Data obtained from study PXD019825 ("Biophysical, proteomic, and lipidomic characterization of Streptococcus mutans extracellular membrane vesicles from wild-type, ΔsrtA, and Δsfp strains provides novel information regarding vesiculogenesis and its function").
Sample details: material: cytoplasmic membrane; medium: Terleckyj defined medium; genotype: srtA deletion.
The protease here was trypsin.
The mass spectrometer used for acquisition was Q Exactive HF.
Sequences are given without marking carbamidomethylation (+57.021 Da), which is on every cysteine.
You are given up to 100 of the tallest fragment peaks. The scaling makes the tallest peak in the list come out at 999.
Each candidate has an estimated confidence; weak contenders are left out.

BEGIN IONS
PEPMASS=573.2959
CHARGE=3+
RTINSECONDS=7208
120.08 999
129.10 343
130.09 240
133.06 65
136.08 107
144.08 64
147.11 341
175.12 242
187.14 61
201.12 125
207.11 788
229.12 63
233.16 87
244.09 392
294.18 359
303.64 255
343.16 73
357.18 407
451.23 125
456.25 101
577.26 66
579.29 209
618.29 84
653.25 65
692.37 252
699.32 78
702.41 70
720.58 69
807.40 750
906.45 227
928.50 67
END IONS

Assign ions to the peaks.
175.12 (y1 +R) | 451.23 (y3 +FE) | 579.29 (y4 +Q) | 692.37 (y5 +I) | 807.40 (y6 +D) | 906.45 (y7 +V) | 244.09 (b2 +DQ) | 357.18 (b3 +L) | 699.32 (b6 +LND) | 201.12 (DL-CO internal) | 229.12 (DL internal) | 343.16 (LND internal) | 456.25 (LLND internal) | 120.08 (immonium F)

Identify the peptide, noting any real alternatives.
DQLLNDLVDIQFER
Estimated confidence: 0.99

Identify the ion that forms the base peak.
m/z 120.08, ion immonium F, the immonium ion of phenylalanine.